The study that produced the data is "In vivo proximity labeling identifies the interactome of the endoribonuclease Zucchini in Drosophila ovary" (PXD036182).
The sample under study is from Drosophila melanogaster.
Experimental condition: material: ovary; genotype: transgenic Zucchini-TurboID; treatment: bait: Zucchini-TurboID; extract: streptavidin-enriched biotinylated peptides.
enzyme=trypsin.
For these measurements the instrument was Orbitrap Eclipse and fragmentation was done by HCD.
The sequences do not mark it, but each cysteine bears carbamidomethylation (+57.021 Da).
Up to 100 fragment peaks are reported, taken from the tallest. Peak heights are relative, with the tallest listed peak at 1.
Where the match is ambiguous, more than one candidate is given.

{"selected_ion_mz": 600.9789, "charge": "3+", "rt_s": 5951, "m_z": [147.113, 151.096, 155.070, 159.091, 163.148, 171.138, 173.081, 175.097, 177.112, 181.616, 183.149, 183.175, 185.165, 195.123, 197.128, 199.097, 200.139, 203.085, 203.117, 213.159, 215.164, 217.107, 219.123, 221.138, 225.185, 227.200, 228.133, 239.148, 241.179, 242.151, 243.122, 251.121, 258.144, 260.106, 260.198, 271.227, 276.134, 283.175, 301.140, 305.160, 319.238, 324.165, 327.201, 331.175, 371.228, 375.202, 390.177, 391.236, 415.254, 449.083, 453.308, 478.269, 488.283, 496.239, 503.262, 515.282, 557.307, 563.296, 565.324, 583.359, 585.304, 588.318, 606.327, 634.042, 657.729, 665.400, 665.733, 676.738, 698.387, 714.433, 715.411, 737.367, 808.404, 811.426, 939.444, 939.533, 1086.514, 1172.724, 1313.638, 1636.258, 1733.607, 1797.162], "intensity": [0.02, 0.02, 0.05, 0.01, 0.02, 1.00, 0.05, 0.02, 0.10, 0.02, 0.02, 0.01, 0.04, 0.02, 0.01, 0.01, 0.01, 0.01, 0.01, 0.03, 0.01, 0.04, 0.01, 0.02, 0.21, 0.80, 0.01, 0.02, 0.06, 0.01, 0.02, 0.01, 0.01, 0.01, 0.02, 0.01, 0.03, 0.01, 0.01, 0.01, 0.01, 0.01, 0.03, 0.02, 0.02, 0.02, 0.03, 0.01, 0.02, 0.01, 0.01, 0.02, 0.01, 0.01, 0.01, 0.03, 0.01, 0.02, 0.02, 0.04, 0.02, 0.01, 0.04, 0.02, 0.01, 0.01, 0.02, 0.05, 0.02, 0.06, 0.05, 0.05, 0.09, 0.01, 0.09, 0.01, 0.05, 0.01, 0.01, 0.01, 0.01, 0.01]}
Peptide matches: {"LVFQNIFMAMQSMIK": 0.99}
Theoretical neutral mass: 1799.9136 Da; Cleavages seen: 11 of 14; Neutral mass: 1799.915 Da; Order taken from the database: L1-V2, F3-Q4, N5-I6
Identified fragments:
939.444 y8
808.404 y7
1086.514 y9
715.411 b6
737.367 y6
606.327 y5
185.165 a2
213.159 b2
478.269 y4
147.113 y1
698.387 b6-NH3
260.198 y2
585.304 b5-NH3
588.318 y5-H2O
1313.638 y11
391.236 y3
488.283 b4